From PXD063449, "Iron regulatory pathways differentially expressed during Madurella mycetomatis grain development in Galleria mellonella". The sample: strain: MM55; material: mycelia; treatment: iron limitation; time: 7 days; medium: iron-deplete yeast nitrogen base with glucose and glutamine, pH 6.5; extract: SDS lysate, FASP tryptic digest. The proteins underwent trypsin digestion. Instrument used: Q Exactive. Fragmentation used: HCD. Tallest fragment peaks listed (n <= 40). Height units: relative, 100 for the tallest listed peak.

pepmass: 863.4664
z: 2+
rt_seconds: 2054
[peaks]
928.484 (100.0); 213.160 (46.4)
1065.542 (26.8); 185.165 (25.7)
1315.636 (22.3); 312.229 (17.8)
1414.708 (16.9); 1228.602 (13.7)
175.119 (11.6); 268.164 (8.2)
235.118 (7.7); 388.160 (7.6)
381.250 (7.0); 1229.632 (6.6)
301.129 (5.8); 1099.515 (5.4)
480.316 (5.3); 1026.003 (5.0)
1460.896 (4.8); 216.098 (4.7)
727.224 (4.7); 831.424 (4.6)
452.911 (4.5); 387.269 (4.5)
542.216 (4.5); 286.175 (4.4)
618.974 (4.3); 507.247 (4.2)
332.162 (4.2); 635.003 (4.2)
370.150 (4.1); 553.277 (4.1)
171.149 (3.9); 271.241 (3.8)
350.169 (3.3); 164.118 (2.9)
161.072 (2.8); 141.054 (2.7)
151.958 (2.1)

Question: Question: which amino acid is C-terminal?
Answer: Arginine, written R.

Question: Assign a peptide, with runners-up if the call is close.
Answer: VIVVSYHPSNNELVR - 99%

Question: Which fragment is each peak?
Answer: y(1) (175.119), a(2) (185.165), b(2) (213.160), int. HP (235.118), int. VVS-H2O (268.164), int. VVS (286.175), int. YH (301.129), b(3) (312.229), int. VSY-H2O (332.162), int. VSY (350.169), int. SYH-H2O (370.150), y(3) (387.269), int. SYH (388.160), b(5)-H2O (480.316), int. PSNNE (542.216), y(7) (831.424), y(8) (928.484), y(9) (1065.542), y(10) (1228.602), y(11) (1315.636), y(12) (1414.708)

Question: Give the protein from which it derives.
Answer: 40S ribosomal protein S8 (MMYC01_200759, A0A175WGV3), residues 67 to 81.